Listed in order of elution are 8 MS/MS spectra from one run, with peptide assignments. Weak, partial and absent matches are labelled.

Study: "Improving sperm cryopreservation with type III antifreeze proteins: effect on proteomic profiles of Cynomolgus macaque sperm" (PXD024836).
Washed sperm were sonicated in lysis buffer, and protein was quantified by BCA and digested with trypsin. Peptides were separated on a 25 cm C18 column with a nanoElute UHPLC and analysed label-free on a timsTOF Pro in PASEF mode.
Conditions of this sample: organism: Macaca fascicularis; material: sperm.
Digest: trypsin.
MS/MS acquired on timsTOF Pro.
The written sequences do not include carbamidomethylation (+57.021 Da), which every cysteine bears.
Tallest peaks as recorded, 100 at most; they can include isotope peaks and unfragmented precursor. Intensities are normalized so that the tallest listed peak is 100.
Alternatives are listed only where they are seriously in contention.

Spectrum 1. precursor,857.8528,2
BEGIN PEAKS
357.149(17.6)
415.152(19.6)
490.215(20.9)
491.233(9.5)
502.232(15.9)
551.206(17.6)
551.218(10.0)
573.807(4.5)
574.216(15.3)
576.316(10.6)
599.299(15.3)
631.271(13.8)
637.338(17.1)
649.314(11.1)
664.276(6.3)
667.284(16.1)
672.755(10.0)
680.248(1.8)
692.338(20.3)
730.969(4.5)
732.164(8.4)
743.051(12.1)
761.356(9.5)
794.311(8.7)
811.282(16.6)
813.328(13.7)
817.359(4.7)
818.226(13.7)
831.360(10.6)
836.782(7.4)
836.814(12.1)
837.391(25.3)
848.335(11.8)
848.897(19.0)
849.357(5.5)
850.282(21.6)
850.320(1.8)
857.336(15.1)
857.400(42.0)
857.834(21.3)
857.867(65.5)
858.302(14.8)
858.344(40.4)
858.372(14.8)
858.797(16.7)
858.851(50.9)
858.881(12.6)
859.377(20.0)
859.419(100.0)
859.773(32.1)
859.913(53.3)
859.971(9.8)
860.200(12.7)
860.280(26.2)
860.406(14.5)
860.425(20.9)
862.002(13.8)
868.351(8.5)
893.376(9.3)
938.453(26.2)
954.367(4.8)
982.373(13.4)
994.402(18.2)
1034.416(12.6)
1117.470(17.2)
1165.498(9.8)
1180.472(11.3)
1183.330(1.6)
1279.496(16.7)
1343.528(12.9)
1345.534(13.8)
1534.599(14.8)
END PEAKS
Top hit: SGNIYEGQWEDNM(+15.99)R
Certainty: fairly high, 90%
Formula: C71H103N21O27S
Assigned peaks: y4 (551.218) | b8-18 (831.360) | y6-18 (848.335) | b8 (849.357) | y7 (994.402) | y8-17 (1034.416) | y9 (1180.472) | b11 (1279.496) | y10 (1343.528)

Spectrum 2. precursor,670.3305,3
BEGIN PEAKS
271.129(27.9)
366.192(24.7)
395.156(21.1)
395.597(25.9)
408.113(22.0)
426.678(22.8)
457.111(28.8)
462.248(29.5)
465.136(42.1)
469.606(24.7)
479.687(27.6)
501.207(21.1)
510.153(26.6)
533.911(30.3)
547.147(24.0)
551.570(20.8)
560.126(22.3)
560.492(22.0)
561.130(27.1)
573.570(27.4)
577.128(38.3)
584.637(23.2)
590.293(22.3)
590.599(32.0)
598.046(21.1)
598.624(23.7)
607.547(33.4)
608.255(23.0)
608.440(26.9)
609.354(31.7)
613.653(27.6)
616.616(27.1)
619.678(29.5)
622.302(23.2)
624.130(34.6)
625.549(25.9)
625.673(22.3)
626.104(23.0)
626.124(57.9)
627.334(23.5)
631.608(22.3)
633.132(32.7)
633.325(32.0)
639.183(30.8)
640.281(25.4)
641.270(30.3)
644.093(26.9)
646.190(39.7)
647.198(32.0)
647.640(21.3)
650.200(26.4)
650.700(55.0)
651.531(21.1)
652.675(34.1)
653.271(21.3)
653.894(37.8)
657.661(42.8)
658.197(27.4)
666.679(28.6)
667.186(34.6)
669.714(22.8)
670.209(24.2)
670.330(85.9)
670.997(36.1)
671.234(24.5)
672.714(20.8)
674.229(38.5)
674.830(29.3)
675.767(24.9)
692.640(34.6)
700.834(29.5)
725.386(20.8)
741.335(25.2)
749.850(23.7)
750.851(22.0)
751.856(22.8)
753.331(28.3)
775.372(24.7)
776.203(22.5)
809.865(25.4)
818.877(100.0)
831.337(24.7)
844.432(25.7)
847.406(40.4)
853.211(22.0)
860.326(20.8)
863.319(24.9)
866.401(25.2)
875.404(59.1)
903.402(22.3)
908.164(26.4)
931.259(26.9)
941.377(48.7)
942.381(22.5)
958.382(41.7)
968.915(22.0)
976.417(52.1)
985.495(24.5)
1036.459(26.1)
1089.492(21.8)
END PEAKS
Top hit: FLIHEQQEHWAQDLSK
Certainty: low, 55%
Assigned peaks: y4 (462.248) | parent^3+ (670.330) | b10^2+ (674.830) | y12-17^2+ (741.335) | y12^2+ (749.850) | y13-17^2+ (809.865) | y14-17^2+ (866.401)

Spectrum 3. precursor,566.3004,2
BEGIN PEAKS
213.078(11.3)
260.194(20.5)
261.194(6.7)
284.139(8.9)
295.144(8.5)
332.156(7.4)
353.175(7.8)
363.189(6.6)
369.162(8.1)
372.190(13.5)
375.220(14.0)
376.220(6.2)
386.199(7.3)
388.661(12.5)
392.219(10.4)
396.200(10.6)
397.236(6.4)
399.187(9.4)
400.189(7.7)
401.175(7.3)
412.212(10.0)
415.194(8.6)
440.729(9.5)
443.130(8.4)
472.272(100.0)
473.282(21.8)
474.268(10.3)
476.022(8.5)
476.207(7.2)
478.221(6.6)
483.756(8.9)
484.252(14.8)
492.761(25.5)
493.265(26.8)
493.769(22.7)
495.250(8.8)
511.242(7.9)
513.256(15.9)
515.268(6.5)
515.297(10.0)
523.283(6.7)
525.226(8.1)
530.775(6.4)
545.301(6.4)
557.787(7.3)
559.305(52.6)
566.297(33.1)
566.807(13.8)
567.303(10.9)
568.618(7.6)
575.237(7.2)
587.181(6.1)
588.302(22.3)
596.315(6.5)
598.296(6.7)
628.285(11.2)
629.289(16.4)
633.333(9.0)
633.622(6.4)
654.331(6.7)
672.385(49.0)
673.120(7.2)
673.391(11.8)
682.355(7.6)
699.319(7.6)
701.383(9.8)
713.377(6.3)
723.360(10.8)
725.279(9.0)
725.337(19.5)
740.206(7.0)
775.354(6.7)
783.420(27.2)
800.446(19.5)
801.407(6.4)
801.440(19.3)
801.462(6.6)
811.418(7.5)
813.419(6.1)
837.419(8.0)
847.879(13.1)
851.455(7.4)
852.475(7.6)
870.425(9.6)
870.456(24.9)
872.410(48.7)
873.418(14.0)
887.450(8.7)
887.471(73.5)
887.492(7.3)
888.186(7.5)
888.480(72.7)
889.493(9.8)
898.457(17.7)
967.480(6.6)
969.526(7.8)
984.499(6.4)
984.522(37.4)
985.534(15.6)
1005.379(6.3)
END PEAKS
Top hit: FPSQLSPDLK
Certainty: high, 99%
Formula: C52H82N12O16
Assigned peaks: y2 (260.194) | b3 (332.156) | y3 (375.220) | y3 isotope (376.220) | y7-17^2+ (392.219) | y4 (472.272) | y9-18^2+ (483.756) | y9-17^2+ (484.252) | y9^2+ (492.761) | y9^2+ isotope (493.265) | y9^2+ 2nd isotope (493.769) | parent-17^2+ (557.787) | y5 (559.305) | parent^2+ (566.297) | y6 (672.385) | y6 isotope (673.391) | y7-17 (783.420) | y7 (800.446) | y8-17 (870.456) | b8 (872.410) | b8 isotope (873.418) | y8 (887.471) | y8 isotope (888.480) | b9-18 (967.480) | y9 (984.522) | y9 isotope (985.534)

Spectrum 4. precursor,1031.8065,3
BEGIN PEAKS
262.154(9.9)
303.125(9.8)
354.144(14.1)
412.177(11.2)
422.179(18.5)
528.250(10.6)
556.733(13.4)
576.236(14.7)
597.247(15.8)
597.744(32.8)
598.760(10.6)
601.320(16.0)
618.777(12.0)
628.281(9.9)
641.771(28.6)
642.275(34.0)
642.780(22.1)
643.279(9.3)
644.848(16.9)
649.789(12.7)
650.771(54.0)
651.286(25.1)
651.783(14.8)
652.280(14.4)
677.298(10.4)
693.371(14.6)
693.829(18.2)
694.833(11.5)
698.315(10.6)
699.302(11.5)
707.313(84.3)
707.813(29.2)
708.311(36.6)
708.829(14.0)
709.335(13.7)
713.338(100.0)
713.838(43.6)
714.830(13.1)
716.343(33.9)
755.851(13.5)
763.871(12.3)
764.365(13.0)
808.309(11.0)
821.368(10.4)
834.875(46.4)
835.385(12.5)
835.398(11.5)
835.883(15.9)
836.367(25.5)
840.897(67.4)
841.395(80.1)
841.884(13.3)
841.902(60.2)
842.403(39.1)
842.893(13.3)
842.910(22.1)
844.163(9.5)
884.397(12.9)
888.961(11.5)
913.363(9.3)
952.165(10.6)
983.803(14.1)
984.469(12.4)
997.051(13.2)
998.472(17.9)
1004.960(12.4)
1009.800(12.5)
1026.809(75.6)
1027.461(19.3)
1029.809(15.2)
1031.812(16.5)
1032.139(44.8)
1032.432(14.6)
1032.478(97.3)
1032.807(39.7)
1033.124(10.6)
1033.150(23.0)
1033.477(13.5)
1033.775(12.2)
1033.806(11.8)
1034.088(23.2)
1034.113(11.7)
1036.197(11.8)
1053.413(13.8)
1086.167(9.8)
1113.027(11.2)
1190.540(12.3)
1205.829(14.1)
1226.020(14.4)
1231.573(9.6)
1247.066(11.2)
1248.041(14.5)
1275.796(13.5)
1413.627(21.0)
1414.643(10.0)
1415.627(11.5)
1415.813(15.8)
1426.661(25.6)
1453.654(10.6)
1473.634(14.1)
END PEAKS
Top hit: SQSHPCTAASTTAIPGTPPLQNCDPIESR
Certainty: fairly high, 90%
Formula: C127H205N39O47S2
Assigned peaks: y2 (262.154) | b3 (303.125) | b4-18 (422.179) | y5 (601.320) | b13-18^2+ (641.771) | b13-17^2+ (642.275) | b13-17^2+ isotope (642.780) | b13-17^2+ 2nd isotope (643.279) | b13^2+ (650.771) | b14-18^2+ (698.315) | b14^2+ (707.313) | b14^2+ isotope (707.813) | b14^2+ 2nd isotope (708.311) | y12^2+ (713.338) | y12^2+ isotope (713.838) | y6 (716.343) | b15^2+ (755.851) | y13^2+ (763.871) | b17^2+ (834.875) | b17^2+ isotope (835.385) | b17^2+ 2nd isotope (835.883) | y15^2+ (840.897) | y15^2+ isotope (841.395) | y15^2+ 2nd isotope (841.902) | y15^2+ 3rd isotope (842.403) | parent^3+ (1031.812) | parent^3+ isotope (1032.139) | parent^3+ 2nd isotope (1032.478) | parent^3+ 3rd isotope (1032.807) | y21^2+ (1113.027) | y23-17^2+ (1190.540) | y10 (1231.573) | b24^2+ (1247.066) | b14 (1413.627)

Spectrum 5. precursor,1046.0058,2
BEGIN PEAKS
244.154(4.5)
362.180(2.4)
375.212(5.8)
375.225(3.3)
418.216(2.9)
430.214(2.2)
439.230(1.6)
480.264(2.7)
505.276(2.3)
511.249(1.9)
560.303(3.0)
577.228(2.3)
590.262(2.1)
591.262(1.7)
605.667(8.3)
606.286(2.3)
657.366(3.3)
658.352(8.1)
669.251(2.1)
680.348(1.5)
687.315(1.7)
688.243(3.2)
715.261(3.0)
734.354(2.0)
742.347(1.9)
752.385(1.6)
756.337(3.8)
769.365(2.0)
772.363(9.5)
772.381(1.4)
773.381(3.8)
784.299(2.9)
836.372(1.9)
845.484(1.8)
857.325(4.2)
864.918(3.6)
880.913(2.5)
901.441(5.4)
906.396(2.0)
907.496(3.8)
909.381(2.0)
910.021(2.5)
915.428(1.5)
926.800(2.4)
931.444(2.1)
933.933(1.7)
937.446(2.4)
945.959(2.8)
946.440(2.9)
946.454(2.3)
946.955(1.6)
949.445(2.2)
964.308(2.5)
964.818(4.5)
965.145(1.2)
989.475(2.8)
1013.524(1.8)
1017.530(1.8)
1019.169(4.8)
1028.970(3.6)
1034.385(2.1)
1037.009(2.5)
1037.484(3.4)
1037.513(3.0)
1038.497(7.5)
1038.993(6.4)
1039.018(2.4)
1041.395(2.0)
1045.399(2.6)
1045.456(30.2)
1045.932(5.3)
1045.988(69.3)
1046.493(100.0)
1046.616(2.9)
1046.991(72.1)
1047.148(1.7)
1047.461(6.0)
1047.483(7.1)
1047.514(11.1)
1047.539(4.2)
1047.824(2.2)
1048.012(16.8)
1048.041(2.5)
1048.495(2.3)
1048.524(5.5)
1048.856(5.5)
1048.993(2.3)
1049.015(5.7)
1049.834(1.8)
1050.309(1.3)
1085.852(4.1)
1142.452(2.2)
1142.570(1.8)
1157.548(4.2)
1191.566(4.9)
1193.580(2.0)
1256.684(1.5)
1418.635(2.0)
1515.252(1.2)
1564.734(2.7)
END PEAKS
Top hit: ISYQNTEIELQDPGQVEK
Certainty: fairly high, 90%
Formula: C90H143N23O34
Assigned peaks: y3 (375.225) | y5 (560.303) | b5 (606.286) | y6 (657.366) | y13-18^2+ (734.354) | y7 (772.381) | b7 (836.372) | b8-18 (931.444) | y16-17^2+ (937.446) | y16^2+ (945.959) | y16^2+ isotope (946.454) | y16^2+ 2nd isotope (946.955) | b8 (949.445) | y17^2+ (989.475) | y9 (1013.524) | parent-18^2+ (1037.009) | parent-17^2+ (1037.484) | parent-18^2+ isotope (1037.513) | y10 (1142.570) | b10 (1191.566)

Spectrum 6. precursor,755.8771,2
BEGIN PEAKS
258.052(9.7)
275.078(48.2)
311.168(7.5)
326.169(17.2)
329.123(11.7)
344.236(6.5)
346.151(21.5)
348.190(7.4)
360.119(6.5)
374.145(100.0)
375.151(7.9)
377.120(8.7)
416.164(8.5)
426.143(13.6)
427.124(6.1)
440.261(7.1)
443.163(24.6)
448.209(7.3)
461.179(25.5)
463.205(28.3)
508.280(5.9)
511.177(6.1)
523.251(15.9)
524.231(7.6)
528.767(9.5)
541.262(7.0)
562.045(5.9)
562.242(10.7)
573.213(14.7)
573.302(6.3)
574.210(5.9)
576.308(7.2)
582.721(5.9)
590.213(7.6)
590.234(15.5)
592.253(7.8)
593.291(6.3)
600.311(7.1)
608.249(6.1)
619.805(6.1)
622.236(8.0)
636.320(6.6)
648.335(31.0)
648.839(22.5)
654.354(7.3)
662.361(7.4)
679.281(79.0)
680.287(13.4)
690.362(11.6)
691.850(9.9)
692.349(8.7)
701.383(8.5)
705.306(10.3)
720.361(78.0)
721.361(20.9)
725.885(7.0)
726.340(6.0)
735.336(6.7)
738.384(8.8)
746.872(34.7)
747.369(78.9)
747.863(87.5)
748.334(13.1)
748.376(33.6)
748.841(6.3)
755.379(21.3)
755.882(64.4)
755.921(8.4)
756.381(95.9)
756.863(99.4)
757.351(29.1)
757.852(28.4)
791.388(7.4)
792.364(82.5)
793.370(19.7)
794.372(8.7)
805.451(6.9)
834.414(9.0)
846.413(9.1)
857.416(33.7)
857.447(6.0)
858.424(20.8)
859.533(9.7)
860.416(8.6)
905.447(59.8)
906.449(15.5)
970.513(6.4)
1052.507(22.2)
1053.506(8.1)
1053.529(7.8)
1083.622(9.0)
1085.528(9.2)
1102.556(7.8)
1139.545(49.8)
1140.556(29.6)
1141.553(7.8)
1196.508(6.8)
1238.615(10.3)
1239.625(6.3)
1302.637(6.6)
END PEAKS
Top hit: QSPLDIHPDSFVR
Certainty: high, 99%
Formula: C67H103N19O21
Assigned peaks: internal PLD (326.169) | y4 (508.280) | b5-18 (523.251) | b5-17 (524.231) | b5 (541.262) | internal PLDIH (576.308) | b6-18 (636.320) | y11^2+ (648.335) | y11^2+ isotope (648.839) | b6 (654.354) | y12^2+ (691.850) | y12^2+ isotope (692.349) | y6 (720.361) | y6 isotope (721.361) | parent-18^2+ (746.872) | parent-17^2+ (747.369) | parent^2+ (755.882) | parent^2+ isotope (756.381) | b7 (791.388) | y7 (857.416) | y7 isotope (858.424) | y8 (970.513) | y9 (1085.528)
Probably mixed in: CNVSFLLSEDGSGK [z=2] - b2 (275.078) | b3 (374.145) | b4 (461.179) | y6 (592.253) | b5 (608.249) | y7 (679.281) | y8 (792.364) | b7 (834.414) | y9 (905.447) | y11 (1139.545) | y12 (1238.615)

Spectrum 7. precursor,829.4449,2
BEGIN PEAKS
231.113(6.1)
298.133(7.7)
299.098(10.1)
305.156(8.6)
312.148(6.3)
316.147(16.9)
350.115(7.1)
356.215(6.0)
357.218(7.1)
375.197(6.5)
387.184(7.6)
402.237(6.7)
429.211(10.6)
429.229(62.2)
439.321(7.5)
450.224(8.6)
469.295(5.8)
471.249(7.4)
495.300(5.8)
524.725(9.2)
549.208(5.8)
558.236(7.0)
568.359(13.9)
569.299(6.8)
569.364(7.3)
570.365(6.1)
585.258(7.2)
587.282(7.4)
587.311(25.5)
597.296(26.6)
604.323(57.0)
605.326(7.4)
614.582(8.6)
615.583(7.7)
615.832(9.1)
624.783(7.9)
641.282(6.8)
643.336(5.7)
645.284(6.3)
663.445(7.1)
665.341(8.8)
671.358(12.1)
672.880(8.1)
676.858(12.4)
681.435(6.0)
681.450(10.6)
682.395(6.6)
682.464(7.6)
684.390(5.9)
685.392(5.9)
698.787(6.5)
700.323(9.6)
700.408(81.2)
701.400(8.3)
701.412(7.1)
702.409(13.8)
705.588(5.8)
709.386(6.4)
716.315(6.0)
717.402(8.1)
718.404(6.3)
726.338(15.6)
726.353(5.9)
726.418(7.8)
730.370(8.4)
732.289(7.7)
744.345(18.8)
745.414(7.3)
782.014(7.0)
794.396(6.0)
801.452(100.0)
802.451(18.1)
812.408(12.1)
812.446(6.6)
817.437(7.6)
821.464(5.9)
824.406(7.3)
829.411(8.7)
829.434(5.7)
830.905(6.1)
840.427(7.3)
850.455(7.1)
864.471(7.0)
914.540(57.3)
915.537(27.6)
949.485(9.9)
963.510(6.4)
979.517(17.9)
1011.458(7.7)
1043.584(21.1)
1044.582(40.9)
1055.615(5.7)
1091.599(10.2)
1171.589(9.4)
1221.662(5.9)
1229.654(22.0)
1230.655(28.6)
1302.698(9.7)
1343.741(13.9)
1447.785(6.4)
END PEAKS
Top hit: ESVIWEITPPALFR
Certainty: fairly high, 90%
Formula: C79H120N18O21
Assigned peaks: b3-18 (298.133) | y2-17 (305.156) | b3 (316.147) | internal IWE (429.211) | b4 (429.229) | b5-18 (597.296) | y6 (700.408) | y6 isotope (701.412) | b6-18 (726.338) | b6 (744.345) | y7 (801.452) | y7 isotope (802.451) | y8 (914.540) | y8 isotope (915.537) | y9 (1043.584) | y10 (1229.654) | y10 isotope (1230.655)

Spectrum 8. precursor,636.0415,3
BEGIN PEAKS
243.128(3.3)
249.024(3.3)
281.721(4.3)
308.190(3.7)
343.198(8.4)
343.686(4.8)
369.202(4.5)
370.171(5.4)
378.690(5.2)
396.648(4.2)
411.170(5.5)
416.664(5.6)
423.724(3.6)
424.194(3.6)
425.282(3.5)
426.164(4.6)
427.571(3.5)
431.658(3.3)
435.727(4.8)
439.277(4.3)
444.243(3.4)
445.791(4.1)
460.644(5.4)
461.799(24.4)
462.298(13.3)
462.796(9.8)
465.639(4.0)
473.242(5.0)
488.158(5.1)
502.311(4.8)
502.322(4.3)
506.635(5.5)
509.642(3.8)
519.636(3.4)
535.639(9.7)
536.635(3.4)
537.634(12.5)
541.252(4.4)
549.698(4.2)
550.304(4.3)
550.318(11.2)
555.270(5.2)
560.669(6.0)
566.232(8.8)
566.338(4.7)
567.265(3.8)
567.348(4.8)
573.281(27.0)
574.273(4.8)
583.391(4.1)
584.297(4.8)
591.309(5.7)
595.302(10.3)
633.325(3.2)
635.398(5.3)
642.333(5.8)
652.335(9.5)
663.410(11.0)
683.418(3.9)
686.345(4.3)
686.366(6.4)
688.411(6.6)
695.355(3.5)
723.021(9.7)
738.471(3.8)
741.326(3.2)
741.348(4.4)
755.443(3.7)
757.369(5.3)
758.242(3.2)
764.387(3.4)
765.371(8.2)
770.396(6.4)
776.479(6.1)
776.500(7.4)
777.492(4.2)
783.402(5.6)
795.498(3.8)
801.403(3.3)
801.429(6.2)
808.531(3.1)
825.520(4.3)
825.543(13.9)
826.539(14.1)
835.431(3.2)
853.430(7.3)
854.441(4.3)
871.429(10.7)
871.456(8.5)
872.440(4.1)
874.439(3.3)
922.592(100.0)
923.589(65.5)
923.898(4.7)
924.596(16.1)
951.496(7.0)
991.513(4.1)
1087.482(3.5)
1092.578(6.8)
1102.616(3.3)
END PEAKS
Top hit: TTLQELNAIPPILELLK
Certainty: fairly high, 90%
Formula: C88H152N20O26
Assigned peaks: internal TLQ (343.198) | b4 (444.243) | y8^2+ (461.799) | y8^2+ isotope (462.298) | y8^2+ 2nd isotope (462.796) | y4 (502.322) | internal PPILE (550.318) | b5-18 (555.270) | b5 (573.281) | b6 (686.366) | y7 (825.543) | y7 isotope (826.539) | b8-18 (853.430) | b8 (871.456) | y8 (922.592) | y8 isotope (923.589) | y8 2nd isotope (924.596)